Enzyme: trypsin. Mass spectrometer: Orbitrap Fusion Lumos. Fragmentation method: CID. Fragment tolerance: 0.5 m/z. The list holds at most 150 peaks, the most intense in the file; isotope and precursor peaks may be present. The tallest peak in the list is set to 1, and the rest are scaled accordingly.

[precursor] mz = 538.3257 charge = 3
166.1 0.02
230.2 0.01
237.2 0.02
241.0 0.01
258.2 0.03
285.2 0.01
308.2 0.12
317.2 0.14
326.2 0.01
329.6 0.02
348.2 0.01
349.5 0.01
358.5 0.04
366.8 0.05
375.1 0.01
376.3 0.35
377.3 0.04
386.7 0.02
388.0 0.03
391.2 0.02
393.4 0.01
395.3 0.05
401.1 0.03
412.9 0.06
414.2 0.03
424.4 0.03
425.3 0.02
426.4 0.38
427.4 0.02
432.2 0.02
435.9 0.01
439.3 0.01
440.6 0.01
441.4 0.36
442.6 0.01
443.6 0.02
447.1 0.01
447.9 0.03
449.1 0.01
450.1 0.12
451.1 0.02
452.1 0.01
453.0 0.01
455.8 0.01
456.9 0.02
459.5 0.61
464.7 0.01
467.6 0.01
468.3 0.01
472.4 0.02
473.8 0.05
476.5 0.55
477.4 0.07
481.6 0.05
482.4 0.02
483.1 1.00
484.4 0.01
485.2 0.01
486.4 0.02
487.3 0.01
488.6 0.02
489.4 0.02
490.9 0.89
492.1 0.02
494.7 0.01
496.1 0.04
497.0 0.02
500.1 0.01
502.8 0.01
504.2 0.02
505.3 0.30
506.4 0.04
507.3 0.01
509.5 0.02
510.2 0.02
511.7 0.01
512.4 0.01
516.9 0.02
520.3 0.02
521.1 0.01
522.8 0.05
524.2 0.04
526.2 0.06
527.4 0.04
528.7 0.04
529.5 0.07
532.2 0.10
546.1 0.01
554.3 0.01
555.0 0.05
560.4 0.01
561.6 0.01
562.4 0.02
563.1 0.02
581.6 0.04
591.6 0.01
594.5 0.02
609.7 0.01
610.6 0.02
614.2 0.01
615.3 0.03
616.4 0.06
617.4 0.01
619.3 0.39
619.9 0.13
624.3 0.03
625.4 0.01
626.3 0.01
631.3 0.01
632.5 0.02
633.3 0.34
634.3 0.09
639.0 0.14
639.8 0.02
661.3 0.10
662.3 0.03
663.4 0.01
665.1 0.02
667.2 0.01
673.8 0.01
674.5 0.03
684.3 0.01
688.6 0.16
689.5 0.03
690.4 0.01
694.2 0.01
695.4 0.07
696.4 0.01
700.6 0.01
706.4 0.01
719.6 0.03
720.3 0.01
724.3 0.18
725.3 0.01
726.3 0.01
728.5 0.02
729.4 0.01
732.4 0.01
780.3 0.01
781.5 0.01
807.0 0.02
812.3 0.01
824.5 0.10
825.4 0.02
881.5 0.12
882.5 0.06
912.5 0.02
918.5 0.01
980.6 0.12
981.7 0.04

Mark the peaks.
317.2: y3^2
366.8: y4^2
376.3: y1
377.3: y1 iso1
395.3: y5^2
441.4: b7^2
459.5: y6^2
490.9: b8^2
505.3: y2
506.4: y2 iso1
555.0: b9^2
616.4: y3-17
617.4: y3-17 iso1
619.3: b10^2
624.3: b4
625.4: b4 iso1
633.3: y3
634.3: y3 iso1
695.4: b5
696.4: b5 iso1
824.5: b6
825.4: b6 iso1
881.5: b7
882.5: b7 iso1
980.6: b8
981.7: b8 iso1

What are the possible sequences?
[+229.1629]-LAPLAEGVQEK[+229.1629]
Assignment confidence: 99%

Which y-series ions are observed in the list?
y1, y2, y3, y4, y5 and y6.